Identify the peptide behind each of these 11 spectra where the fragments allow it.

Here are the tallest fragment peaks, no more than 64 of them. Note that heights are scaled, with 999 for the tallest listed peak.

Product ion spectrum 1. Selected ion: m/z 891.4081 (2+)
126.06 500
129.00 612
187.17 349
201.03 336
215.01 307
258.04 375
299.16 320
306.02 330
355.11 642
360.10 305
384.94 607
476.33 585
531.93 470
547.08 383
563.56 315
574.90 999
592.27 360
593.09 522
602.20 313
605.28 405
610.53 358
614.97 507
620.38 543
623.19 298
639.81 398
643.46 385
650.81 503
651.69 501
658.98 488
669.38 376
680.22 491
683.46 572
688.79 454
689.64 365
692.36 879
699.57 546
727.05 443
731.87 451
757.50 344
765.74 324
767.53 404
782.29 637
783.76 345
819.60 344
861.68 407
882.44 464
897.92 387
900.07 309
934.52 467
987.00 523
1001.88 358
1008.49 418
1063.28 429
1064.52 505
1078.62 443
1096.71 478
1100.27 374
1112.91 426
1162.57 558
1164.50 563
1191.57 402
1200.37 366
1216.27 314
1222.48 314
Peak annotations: none made
Interpretation: not identified
Precursor neutral mass: 1780.802 Da

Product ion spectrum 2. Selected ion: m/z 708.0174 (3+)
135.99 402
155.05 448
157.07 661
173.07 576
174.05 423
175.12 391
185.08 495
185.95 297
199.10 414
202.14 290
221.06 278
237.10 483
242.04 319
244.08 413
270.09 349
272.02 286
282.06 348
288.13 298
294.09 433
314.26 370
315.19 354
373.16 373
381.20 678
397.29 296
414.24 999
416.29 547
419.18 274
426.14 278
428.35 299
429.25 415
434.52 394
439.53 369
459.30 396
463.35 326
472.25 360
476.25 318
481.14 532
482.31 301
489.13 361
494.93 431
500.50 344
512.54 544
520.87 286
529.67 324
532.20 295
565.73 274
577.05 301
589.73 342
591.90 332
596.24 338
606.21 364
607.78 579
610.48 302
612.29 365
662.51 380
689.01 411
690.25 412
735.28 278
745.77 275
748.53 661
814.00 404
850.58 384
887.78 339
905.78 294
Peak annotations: none made
Interpretation: unidentified
Precursor neutral mass: 2121.030 Da

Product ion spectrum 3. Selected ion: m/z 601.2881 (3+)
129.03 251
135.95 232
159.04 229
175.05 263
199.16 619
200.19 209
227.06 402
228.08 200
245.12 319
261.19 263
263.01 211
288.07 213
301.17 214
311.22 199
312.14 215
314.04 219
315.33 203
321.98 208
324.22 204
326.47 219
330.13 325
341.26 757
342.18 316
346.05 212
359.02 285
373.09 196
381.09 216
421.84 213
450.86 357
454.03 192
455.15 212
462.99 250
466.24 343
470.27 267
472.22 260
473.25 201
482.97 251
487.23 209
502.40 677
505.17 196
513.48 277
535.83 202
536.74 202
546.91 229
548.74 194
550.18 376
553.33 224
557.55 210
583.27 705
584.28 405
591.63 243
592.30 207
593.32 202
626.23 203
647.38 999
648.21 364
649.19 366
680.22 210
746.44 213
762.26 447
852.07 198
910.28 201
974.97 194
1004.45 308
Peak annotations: [(175.05, "y(1)"), (647.38, "y(5)"), (324.22, "y(5)^2"), (746.44, "y(6)"), (466.24, "y(8)^2"), (159.04, "W immonium"), (648.21, "y(5) isotope")]
Interpretation: LRSAEAY(+79.97)SPVANTWR isolated at M+1
Estimated confidence: 0.55
Lower-ranked matches: LRSAEAYS(+79.97)PVANTWR isolated at M+1 (prob. 0.35)
From protein: Kelch-like protein 10 (Klhl10, Q9D5V2)
Protein positions: 494-508
Precursor neutral mass: 1800.842 Da (M+1 peak)

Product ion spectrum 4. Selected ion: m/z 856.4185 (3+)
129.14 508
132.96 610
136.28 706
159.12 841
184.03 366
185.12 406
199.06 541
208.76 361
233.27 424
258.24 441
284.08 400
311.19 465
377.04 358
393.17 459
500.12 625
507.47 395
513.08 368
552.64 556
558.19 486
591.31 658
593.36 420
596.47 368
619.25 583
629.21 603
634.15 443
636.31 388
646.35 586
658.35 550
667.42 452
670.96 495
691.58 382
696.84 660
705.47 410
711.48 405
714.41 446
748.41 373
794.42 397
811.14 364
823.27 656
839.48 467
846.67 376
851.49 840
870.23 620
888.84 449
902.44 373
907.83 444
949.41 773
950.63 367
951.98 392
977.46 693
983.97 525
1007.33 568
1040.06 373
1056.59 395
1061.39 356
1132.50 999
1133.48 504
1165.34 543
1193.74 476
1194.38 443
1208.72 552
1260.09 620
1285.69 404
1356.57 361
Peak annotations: none made
Interpretation: unassigned
Precursor neutral mass: 2566.234 Da

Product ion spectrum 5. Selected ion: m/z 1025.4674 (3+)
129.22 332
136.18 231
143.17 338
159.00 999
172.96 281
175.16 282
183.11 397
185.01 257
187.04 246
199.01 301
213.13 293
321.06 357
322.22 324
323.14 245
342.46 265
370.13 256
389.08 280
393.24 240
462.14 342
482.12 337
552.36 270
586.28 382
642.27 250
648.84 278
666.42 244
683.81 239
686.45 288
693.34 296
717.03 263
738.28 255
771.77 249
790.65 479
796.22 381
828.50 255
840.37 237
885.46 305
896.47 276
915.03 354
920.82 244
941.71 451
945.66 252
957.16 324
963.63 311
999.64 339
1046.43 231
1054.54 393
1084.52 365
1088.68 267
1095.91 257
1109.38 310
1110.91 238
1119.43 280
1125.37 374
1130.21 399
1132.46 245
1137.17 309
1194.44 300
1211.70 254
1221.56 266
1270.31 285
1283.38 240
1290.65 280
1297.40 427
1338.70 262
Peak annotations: none made
Interpretation: unassigned
Precursor neutral mass: 3073.380 Da

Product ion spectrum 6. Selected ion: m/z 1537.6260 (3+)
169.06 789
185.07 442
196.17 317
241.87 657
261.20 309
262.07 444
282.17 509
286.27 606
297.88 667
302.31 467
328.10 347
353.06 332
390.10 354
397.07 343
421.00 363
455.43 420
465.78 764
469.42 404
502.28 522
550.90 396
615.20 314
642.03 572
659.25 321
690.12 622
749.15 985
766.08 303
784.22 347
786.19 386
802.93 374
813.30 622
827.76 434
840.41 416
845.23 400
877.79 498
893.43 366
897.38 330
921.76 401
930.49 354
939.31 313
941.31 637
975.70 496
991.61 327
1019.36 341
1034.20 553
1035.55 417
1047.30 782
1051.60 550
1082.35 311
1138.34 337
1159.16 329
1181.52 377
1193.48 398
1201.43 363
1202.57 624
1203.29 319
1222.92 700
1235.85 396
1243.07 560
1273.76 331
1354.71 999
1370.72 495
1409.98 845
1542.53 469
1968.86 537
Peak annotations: none made
Interpretation: no peptide assigned
Precursor neutral mass: 4609.856 Da

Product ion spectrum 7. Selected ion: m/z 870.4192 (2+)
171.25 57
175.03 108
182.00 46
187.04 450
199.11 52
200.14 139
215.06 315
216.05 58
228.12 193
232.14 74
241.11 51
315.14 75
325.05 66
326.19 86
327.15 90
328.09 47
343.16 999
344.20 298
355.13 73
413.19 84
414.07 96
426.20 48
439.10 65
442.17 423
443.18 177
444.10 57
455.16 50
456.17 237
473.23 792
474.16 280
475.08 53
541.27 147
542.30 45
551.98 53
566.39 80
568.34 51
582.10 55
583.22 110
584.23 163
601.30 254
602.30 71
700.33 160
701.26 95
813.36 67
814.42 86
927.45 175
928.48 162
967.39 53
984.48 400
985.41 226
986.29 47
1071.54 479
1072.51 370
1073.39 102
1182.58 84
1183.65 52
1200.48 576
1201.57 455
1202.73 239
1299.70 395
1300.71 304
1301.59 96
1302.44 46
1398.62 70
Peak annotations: none made
Interpretation: unidentified
Precursor neutral mass: 1738.824 Da

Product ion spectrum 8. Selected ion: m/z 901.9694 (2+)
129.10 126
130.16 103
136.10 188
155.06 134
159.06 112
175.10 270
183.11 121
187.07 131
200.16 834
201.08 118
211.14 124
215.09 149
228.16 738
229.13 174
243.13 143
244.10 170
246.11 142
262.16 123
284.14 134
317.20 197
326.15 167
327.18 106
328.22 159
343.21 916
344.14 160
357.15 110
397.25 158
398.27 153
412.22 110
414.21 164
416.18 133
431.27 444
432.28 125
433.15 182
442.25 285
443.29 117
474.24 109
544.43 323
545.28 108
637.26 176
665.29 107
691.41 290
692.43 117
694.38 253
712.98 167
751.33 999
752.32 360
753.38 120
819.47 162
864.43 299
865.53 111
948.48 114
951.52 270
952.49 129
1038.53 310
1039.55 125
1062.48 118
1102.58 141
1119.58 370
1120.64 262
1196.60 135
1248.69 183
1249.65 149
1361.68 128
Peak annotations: none made
Interpretation: unidentified
Precursor neutral mass: 1801.924 Da

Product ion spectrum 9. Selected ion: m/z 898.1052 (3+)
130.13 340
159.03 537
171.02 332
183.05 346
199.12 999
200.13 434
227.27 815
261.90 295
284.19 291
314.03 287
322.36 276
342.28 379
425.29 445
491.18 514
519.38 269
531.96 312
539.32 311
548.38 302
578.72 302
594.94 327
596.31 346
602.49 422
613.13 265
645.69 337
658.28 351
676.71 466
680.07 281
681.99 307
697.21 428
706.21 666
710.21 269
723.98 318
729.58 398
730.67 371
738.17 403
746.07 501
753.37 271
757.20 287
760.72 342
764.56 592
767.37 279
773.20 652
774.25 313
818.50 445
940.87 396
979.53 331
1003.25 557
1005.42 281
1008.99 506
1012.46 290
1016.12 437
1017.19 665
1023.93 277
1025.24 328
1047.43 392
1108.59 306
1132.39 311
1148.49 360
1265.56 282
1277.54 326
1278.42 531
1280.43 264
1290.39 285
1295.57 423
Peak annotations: none made
Interpretation: unidentified
Precursor neutral mass: 2691.294 Da

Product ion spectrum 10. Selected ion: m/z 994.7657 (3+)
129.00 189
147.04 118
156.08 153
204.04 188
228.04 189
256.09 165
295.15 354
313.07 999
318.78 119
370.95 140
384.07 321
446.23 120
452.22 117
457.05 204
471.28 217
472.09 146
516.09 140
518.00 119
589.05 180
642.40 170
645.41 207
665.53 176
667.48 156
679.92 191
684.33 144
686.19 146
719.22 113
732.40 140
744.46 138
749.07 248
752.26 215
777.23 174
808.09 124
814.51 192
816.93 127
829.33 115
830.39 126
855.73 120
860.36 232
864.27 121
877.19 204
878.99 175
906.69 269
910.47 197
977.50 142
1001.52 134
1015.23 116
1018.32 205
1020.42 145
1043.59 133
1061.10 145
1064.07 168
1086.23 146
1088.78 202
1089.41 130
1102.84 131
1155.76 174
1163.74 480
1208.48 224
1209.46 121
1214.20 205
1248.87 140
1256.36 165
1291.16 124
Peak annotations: none made
Interpretation: none found
Precursor neutral mass: 2981.275 Da

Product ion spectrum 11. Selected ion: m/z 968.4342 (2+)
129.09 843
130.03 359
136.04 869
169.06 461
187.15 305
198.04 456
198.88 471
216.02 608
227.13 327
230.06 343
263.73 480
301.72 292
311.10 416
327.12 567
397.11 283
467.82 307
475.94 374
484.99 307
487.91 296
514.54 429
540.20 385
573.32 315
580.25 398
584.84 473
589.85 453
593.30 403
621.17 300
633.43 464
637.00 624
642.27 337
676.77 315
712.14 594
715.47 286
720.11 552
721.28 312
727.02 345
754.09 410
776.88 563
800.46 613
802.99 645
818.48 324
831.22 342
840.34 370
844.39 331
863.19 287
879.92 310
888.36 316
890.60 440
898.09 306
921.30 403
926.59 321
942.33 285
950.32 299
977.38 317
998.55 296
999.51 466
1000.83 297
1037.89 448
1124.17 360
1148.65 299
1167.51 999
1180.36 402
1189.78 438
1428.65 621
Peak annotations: none made
Interpretation: unknown
Precursor neutral mass: 1934.854 Da

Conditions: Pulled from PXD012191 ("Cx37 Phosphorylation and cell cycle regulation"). Organism(s): Mus musculus. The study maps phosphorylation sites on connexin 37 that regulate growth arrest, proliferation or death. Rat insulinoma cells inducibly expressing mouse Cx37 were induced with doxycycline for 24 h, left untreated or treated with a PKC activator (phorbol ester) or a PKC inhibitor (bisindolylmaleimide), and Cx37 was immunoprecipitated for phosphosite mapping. Spectrometer: Orbitrap Fusion Lumos. Expect fragment mass errors of up to 0.5 m/z.